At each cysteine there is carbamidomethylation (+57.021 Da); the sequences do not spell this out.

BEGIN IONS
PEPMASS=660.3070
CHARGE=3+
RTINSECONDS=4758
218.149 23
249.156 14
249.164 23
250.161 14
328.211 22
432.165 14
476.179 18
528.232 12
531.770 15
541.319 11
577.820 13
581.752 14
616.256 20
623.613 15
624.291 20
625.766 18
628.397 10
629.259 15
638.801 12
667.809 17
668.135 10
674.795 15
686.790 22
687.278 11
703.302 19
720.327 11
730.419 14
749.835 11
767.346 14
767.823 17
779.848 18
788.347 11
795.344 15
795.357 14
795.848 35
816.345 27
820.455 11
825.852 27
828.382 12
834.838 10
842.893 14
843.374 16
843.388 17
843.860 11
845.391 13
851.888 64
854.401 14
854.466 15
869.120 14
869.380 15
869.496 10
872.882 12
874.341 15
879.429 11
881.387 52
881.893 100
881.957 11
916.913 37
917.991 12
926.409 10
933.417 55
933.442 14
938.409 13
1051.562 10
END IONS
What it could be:
1) IYLGQLECFSLGNLDAK plus a calcium ion in place of two protons (+37.947 Da), site not determined, probability 35%
Fragment annotation:
- 218.149: y2
- 249.156: a2
- 730.419: y7
- 795.357: y14^2
- 842.893: y15-H2O^2
- 843.374: y15-NH3^2
- 843.388: y15-H2O^2 isotope
- 851.888: y15^2
- 933.417: y16^2

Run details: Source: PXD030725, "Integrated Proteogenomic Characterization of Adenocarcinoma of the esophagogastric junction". The specimen is from Homo sapiens. Protein cleavage by trypsin. Instrument = autoflex.